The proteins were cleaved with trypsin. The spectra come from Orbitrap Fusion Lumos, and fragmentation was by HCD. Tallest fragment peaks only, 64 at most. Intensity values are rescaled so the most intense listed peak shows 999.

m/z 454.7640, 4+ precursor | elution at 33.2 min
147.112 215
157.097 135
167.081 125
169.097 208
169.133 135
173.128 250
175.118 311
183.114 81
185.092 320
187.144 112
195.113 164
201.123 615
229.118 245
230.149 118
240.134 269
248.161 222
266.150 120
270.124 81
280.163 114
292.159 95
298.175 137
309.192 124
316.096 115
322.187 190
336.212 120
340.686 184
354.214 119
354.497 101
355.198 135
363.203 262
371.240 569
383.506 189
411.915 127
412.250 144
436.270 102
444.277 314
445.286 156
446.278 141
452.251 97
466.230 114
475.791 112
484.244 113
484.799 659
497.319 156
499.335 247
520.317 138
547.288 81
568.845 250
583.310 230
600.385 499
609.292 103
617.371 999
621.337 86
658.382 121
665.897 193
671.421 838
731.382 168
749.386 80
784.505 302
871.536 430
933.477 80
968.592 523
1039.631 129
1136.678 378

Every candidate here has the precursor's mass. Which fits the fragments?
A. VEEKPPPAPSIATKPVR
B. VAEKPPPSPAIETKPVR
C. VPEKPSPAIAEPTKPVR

A
Matched b and y ion counts: 22 for A, 5 for B and 4 for C.

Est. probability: 0.99
Interpreted peaks: 157.097 = internal PS-CO | 167.081 = internal PS-H2O | 169.097 = internal PA | 175.118 = y1 | 185.092 = internal PS | 195.113 = internal PP | 201.123 = a2 | 229.118 = b2 | 230.149 = internal TK | 266.150 = internal PPA | 280.163 = internal PSI-H2O | 292.159 = b5^2 | 298.175 = internal PSI | 336.212 = y6^2 | 340.686 = b6^2 | 354.214 = y3-NH3 | 355.198 = internal EKP | 363.203 = internal PPPA | 371.240 = y3 | 411.915 = y12^3 | 412.250 = y12^3 iso1 | 436.270 = y8^2 | 452.251 = internal EKPP | 475.791 = y9-H2O^2 | 484.244 = internal EEKP | 484.799 = y9^2 | 499.335 = y4 | 520.317 = y10^2 | 547.288 = internal PPPAPS | 568.845 = y11^2 | 583.310 = b5 | 600.385 = y5 | 617.371 = y12^2 | 665.897 = y13^2 | 671.421 = y6 | 784.505 = y7 | 871.536 = y8 | 968.592 = y9 | 1039.631 = y10 | 1136.678 = y11